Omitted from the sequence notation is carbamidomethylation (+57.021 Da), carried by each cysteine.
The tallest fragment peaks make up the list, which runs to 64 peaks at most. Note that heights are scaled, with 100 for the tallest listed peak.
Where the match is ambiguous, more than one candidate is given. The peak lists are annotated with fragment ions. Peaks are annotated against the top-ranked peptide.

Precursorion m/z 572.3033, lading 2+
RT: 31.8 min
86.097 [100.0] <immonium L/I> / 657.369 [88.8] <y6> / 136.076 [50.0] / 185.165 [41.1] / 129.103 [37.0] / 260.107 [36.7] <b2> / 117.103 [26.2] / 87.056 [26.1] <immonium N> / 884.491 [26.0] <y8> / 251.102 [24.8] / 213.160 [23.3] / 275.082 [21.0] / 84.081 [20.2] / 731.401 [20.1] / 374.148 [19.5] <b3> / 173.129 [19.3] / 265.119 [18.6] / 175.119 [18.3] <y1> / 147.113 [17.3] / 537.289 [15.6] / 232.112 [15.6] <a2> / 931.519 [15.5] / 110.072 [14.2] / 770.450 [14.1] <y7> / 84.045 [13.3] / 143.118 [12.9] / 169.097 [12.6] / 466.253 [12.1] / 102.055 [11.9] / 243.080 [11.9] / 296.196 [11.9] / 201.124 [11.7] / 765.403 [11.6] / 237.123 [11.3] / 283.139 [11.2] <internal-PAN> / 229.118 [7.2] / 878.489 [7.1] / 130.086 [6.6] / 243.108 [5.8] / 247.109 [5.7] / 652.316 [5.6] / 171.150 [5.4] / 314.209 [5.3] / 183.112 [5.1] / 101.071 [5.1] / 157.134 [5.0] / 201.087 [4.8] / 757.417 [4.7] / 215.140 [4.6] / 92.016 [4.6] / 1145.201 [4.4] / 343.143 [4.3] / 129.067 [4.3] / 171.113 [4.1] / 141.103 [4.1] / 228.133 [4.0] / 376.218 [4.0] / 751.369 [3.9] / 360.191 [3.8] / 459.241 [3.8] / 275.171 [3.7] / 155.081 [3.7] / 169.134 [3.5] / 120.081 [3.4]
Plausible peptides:
- VCNLPANSLR: 90%
Modified residues: only the fixed ones | Formula: C47H82N16O15S | Calculated monoisotopic mass: 1142.5866 Da | Share of listed intensity explained: 36% | Bond coverage: 4 of 9 | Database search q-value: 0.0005 | Protein's organism: Phaeocystis antarctica

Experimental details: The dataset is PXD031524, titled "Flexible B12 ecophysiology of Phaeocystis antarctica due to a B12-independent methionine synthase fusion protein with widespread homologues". The biological material was derived from Phaeocystis antarctica. The sample was digested using trypsin. The spectra were recorded on Q Exactive.